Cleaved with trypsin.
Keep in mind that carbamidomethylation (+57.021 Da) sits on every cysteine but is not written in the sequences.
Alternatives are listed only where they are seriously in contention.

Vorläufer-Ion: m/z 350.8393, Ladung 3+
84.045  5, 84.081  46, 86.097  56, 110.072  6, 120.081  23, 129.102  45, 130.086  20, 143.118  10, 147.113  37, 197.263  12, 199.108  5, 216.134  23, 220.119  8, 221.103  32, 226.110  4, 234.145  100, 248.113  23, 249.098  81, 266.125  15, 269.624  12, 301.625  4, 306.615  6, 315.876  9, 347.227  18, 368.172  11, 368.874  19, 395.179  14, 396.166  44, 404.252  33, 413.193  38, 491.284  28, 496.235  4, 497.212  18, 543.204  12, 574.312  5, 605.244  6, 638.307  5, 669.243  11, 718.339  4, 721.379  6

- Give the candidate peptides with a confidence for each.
  QHFM(+15.99)SGISK
Estimated probability: 0.99

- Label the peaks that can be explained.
  84.05 [immonium Q-NH3] | 84.08 [immonium K-NH3] | 86.10 [immonium L/I] | 110.07 [immonium H] | 120.08 [immonium F] | 129.10 [y(1)-H2O] | 130.09 [y(1)-NH3] | 147.11 [y(1)] | 216.13 [y(2)-H2O] | 234.15 [y(2)] | 248.11 [b(2)-H2O] | 249.10 [b(2)-NH3] | 266.13 [b(2)] | 347.23 [y(3)] | 395.18 [b(3)-H2O] | 396.17 [b(3)-NH3] | 404.25 [y(4)] | 413.19 [b(3)] | 491.28 [y(5)] | 543.20 [b(4)-NH3]

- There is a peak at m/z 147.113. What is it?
  The peak at m/z 147.113 is y(1): the last residue (K), charge 1+.

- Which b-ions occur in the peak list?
  b2 and b3.

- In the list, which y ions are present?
  y1, y2, y3, y4 and y5.